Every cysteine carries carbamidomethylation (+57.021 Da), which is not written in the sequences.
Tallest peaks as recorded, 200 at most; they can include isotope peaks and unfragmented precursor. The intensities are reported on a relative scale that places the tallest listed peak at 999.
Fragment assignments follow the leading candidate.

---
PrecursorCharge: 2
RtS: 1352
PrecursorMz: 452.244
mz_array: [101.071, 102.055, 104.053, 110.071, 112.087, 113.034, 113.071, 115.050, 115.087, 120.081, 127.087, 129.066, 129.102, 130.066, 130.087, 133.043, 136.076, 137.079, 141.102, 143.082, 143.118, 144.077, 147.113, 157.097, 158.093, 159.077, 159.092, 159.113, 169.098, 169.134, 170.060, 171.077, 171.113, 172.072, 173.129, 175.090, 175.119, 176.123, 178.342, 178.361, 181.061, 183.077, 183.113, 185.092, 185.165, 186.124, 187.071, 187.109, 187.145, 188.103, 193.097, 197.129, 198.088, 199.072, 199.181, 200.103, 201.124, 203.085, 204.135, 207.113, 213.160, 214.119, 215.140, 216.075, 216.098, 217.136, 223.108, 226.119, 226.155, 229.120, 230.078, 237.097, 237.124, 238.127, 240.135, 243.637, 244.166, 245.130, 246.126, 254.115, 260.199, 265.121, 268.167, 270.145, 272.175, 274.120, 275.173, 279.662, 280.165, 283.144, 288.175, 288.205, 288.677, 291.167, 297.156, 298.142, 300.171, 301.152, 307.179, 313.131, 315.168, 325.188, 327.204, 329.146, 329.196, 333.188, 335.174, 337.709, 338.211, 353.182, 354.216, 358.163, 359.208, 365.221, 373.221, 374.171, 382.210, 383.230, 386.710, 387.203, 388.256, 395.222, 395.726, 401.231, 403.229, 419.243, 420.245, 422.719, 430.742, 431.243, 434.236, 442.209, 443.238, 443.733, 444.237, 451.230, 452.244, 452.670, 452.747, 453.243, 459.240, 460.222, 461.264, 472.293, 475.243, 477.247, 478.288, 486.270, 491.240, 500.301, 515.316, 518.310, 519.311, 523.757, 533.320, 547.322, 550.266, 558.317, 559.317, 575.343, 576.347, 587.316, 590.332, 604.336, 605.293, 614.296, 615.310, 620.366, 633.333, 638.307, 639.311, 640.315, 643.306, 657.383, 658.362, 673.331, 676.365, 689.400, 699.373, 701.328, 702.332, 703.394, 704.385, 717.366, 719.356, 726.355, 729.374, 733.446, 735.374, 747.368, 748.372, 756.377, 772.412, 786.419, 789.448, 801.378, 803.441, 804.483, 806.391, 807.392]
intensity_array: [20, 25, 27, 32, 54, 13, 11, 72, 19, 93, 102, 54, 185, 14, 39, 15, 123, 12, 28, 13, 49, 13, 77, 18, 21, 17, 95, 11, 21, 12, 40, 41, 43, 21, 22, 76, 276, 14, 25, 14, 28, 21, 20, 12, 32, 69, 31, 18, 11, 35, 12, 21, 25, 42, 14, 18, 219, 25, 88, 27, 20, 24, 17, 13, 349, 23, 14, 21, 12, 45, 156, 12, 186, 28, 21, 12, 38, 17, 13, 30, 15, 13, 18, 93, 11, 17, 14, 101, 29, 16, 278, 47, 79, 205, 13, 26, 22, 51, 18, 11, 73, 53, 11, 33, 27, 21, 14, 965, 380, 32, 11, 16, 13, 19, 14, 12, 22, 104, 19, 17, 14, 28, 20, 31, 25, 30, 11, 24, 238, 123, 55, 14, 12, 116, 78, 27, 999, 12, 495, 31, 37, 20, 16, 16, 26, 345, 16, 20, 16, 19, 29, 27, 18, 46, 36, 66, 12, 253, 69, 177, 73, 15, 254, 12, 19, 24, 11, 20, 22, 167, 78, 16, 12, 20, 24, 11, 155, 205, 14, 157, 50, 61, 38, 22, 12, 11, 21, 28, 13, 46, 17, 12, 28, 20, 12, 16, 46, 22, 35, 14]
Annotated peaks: prec(2+) (452.244) | y5(2+) (337.709) | prec(2+) iso1 (452.747) | y5(2+) iso1 (338.211) | y4(2+) (288.175) | y1 (175.119) | y4-NH3 (558.317) | y4 (575.343) | b2 (230.078) | prec-NH3(2+) (443.733) | y4-NH3(2+) (279.662) | immonium F (120.081) | y4(2+) iso1 (288.677) | prec-NH3(2+) iso1 (444.237) | y4 iso1 (576.347) | b1 (115.050) | y4-NH3 iso1 (559.317) | immonium R-NH3 (112.087) | a3 (301.152) | b3 (329.146) | internal PFR (401.231) | y4-NH3(2+) iso1 (280.165) | y6-NH3 (772.412) | y6(2+) (395.222) | y5-NH3(2+) (329.196) | y1-NH3 (158.093) | b6 (729.374) | y6(2+) iso1 (395.726) | y5-NH3 (657.383) | internal VPFR (500.301) | y6-NH3(2+) (386.710) | y3-NH3 (461.264) | y3 (478.288) | y1 iso1 (176.123) | prec-H2O(2+) (443.238)
Assignment: [+43.0058]-ADVPFRR (0.80)

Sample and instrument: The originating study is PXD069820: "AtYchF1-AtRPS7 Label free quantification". Species sampled: Arabidopsis thaliana. Sample conditions: material: whole seedlings; time: 11 days old. Proteolysis was carried out with trypsin. Setup: Orbitrap Fusion Lumos, HCD.